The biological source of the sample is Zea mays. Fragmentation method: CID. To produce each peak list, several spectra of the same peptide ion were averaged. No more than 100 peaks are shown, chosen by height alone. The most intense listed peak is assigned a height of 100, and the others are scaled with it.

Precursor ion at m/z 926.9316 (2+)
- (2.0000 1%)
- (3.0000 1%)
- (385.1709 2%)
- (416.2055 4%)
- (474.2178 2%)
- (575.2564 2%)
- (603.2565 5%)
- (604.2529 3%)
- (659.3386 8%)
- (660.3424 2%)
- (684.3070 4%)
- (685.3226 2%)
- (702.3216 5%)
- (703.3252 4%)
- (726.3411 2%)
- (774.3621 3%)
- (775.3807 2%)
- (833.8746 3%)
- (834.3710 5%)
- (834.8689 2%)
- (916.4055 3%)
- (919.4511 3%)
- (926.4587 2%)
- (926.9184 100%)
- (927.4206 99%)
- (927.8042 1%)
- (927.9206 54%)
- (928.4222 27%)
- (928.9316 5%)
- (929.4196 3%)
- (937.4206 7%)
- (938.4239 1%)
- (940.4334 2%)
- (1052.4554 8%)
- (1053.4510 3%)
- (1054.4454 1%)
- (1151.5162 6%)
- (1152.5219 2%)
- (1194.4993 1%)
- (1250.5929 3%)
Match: SVTDAEVVDYDSRPGDK
ID confidence: 99%
Mods: none; Theoretical neutral mass: 1851.8487 Da; Bond coverage: 9 of 16
What each peak is:
385.1709,b4-H2O
416.2055,y4
474.2178,b5
575.2564,a6
603.2565,b6
604.2529,b6 isotope
659.3386,y6
660.3424,y6 isotope
684.3070,b7-H2O
702.3216,b7
774.3621,y7
833.8746,y15++
834.3710,y15++ isotope
834.8689,y15++ 2nd isotope
916.4055,b9
926.9184,precursor++
927.4206,precursor++ isotope
927.9206,precursor++ 2nd isotope
928.4222,precursor++ 3rd isotope
937.4206,y8
938.4239,y8 isotope
1052.4554,y9
1053.4510,y9 isotope
1054.4454,y9 2nd isotope
1151.5162,y10
1152.5219,y10 isotope
1194.4993,b11
1250.5929,y11